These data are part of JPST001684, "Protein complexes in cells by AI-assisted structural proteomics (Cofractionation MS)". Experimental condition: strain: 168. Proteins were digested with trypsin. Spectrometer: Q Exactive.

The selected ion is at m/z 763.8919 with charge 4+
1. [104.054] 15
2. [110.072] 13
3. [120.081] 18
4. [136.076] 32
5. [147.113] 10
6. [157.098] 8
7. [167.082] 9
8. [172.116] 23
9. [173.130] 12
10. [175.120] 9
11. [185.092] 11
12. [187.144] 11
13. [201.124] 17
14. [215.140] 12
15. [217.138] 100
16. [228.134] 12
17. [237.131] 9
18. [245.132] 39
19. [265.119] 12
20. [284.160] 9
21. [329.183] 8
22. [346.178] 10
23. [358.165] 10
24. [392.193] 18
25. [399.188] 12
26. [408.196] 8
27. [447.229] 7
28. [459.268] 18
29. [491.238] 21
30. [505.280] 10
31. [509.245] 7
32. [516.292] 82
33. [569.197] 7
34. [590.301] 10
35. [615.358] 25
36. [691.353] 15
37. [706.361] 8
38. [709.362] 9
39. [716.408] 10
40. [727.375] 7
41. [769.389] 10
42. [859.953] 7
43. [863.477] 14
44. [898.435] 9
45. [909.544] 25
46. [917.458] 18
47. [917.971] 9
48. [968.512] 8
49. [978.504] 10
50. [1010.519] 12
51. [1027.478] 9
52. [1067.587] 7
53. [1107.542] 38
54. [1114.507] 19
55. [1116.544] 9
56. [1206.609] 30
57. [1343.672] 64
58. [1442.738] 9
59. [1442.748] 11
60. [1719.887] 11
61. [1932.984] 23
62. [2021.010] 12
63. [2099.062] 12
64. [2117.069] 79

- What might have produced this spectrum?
  MIYTVTLNPSVDYIVHVEDFTVGGLNR
Chance of being right: 99%

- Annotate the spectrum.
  [(104.054, "imm M"), (110.072, "imm H"), (120.081, "imm F"), (136.076, "imm Y"), (157.098, "int(VG)"), (167.082, "int(PS-H2O)"), (173.130, "int(TV-CO)"), (175.120, "y1"), (185.092, "int(PS)"), (187.144, "int(TL-CO)"), (201.124, "int(TV)"), (215.140, "int(TL)"), (217.138, "a2"), (228.134, "int(LN)"), (245.132, "b2"), (265.119, "int(YT)"), (284.160, "int(PSV)"), (329.183, "int(TLN)"), (399.188, "int(PSVD)"), (408.196, "b3"), (459.268, "y4"), (491.238, "b4-H2O"), (509.245, "b4"), (516.292, "y5"), (590.301, "b5-H2O"), (615.358, "y6"), (691.353, "b6-H2O"), (706.361, "y19³⁺"), (709.362, "b6"), (716.408, "y7"), (859.953, "y15²⁺"), (863.477, "y8"), (917.458, "y16²⁺"), (978.504, "y9"), (1010.519, "y18²⁺"), (1107.542, "y10"), (1206.609, "y11"), (1343.672, "y12"), (1442.738, "y13"), (1932.984, "y17"), (2099.062, "y19-H2O"), (2117.069, "y19")]